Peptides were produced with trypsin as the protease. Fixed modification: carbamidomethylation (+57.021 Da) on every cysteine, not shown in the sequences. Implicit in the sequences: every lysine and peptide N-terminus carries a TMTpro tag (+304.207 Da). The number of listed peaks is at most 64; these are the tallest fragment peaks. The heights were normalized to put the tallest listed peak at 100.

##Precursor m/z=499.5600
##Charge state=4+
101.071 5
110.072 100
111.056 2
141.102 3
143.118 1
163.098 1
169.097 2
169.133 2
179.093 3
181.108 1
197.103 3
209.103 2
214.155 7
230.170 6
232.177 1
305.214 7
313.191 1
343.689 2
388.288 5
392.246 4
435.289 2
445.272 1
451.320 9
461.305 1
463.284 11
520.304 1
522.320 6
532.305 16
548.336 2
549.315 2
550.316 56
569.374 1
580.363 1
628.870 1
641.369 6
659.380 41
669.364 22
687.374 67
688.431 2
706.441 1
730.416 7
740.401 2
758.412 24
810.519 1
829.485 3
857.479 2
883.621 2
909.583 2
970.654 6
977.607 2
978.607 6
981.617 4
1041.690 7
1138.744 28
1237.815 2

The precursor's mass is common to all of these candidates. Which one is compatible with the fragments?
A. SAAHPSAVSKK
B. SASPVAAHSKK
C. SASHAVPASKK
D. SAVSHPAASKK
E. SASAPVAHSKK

C: SASHAVPASKK.

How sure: 99%
Annotated peaks: immonium H 110.072; b_4+ 687.374; b_3+ 550.316; a_4+ 659.380; y_5+ 1138.744; b_5+ 758.412; b_4-H2O+ 669.364; b_3-H2O+ 532.305; b_2+ 463.284; y_1+ 451.320; a_5+ 730.416; intact tag 305.214; y_4+ 1041.690; y_3+ 970.654; a_3+ 522.320; b_1+ 392.246; internal PA-CO 141.102; a_6+ 829.485; internal PA 169.097; internal HA 209.103; b_5-H2O+ 740.401; y_6+ 1237.815; internal PASK 688.431; a_2+ 435.289; y_2+ 883.621; b_6+ 857.479; internal HA-CO 181.108; b_2-H2O+ 445.272